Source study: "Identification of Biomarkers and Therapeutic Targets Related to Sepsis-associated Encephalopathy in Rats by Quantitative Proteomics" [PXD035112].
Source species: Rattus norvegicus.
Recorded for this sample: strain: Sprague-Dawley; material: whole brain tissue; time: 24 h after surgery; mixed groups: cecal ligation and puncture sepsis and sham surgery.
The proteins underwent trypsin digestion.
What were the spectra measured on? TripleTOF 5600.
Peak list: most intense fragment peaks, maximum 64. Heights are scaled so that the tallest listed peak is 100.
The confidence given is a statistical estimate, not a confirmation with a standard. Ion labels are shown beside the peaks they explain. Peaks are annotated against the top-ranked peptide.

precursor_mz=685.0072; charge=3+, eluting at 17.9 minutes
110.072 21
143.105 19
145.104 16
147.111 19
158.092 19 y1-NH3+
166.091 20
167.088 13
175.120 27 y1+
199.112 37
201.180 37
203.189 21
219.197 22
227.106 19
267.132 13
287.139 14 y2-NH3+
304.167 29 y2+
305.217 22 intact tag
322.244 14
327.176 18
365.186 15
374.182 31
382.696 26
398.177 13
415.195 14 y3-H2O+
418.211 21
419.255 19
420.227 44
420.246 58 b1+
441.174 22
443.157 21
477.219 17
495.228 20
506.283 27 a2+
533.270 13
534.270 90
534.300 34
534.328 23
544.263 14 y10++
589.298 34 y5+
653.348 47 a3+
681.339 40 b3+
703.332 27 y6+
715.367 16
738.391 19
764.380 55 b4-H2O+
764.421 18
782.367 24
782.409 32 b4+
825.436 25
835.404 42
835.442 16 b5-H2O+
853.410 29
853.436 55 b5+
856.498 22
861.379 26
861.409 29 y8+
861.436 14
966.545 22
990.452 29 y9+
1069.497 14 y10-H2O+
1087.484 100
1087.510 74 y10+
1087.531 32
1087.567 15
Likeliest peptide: (itraq8)-DNFTAIPEGTNGVEER
Probability: 0.99
Mods: an iTRAQ 8-plex tag on the N-terminus | Molecular formula: C80[13C]7H137N24[15N]O32 | Precursor error: -3.4 ppm | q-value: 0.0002 | Protein's organism: Rattus norvegicus | Order not shown by the fragments: N2-F3, G9-T10, G12-E14